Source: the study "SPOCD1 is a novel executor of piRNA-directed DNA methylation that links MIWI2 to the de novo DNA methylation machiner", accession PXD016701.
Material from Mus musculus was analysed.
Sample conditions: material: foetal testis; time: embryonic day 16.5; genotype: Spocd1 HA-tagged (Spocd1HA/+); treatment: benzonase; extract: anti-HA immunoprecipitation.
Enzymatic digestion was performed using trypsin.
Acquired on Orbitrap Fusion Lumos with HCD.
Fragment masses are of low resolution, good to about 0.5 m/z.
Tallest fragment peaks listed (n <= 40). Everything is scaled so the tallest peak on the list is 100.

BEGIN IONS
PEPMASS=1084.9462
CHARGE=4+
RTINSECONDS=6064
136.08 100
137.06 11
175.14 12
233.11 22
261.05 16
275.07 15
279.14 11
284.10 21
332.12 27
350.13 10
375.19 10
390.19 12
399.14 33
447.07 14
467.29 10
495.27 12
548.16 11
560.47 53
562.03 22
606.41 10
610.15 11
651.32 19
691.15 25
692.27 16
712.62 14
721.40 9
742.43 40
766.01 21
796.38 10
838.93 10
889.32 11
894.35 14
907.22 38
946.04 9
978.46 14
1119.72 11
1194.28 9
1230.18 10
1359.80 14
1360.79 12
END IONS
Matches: {"[+42.0106]-SYPADDYESEAAYDPYAYPGDYDM[+15.9949]HTGDPKQDLAYER": "90%"}
Mods: acetylation on the N-terminus and oxidation on M24
Monoisotopic mass: 4335.7651 Da
Precursor mass error: -2.2 ppm
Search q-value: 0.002
Protein's organism: Mus musculus
Order taken from the database: S1-P3, A4-D6, Y7-D14, P15-A17, P19-D23, M24-D28, P29-K30, Q31-D32, L33-A34, Y35-E36
Peak identities: immonium Y at 136.08; y1 at 175.14; b2-H2O at 275.07; b3 at 390.19; y3 at 467.29; a5 at 548.16; y9 2+ at 560.47; y5 at 651.32; b6 at 691.15; y19 3+ at 742.43; y20 3+ at 796.38; y14 2+ at 838.93; y7 at 894.35; y23 3+ at 907.22; y9 at 1119.72; y20 2+ at 1194.28; y23 2+ at 1359.80